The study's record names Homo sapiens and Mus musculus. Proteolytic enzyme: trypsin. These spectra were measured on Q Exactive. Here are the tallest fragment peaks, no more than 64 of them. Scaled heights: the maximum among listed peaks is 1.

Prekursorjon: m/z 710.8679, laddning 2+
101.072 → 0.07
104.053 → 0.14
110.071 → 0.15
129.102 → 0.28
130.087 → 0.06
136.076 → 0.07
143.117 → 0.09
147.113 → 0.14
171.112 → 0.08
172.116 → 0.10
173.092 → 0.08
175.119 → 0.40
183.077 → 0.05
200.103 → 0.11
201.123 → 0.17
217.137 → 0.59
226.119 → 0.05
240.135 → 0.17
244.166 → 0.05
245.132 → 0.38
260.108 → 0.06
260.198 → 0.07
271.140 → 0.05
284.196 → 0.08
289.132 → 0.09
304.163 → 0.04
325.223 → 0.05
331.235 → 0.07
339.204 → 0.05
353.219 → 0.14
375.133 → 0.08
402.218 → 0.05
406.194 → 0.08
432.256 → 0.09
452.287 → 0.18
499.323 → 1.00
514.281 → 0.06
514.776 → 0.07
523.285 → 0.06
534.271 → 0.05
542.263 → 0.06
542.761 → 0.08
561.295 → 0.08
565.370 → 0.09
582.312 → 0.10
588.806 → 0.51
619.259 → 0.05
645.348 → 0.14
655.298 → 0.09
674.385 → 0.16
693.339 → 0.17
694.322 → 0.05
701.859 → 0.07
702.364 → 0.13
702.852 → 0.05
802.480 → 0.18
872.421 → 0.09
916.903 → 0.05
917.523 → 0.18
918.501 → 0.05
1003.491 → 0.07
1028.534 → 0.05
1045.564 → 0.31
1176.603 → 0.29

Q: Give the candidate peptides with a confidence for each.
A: MIMQDKLEKER
Match probability: 0.99
Next best: -

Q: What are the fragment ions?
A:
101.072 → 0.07 [Q immonium]
104.053 → 0.14 [M immonium]
110.071 → 0.15 [?]
129.102 → 0.28 [?]
130.087 → 0.06 [?]
136.076 → 0.07 [?]
143.117 → 0.09 [?]
147.113 → 0.14 [?]
171.112 → 0.08 [?]
172.116 → 0.10 [?]
173.092 → 0.08 [?]
175.119 → 0.40 [y1]
183.077 → 0.05 [?]
200.103 → 0.11 [?]
201.123 → 0.17 [?]
217.137 → 0.59 [a2]
226.119 → 0.05 [?]
240.135 → 0.17 [?]
244.166 → 0.05 [?]
245.132 → 0.38 [b2]
260.108 → 0.06 [int. MQ]
260.198 → 0.07 [?]
271.140 → 0.05 [?]
284.196 → 0.08 [?]
289.132 → 0.09 [?]
304.163 → 0.04 [y2]
325.223 → 0.05 [?]
331.235 → 0.07 [?]
339.204 → 0.05 [?]
353.219 → 0.14 [?]
375.133 → 0.08 [int. MQD]
402.218 → 0.05 [?]
406.194 → 0.08 [?]
432.256 → 0.09 [y3]
452.287 → 0.18 [?]
499.323 → 1.00 [int. KLEK]
514.281 → 0.06 [y8-H2O²⁺]
514.776 → 0.07 [y8-NH3²⁺]
523.285 → 0.06 [y8²⁺]
534.271 → 0.05 [?]
542.263 → 0.06 [?]
542.761 → 0.08 [?]
561.295 → 0.08 [y4]
565.370 → 0.09 [?]
582.312 → 0.10 [?]
588.806 → 0.51 [y9²⁺]
619.259 → 0.05 [b5]
645.348 → 0.14 [y10²⁺]
655.298 → 0.09 [?]
674.385 → 0.16 [y5]
693.339 → 0.17 [?]
694.322 → 0.05 [?]
701.859 → 0.07 [parent-H2O²⁺]
702.364 → 0.13 [?]
702.852 → 0.05 [?]
802.480 → 0.18 [y6]
872.421 → 0.09 [?]
916.903 → 0.05 [?]
917.523 → 0.18 [?]
918.501 → 0.05 [?]
1003.491 → 0.07 [?]
1028.534 → 0.05 [y8-NH3]
1045.564 → 0.31 [y8]
1176.603 → 0.29 [y9]

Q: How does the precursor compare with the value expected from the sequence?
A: The calculated m/z equals 710.8680; accordingly, the error equals -0.1 ppm.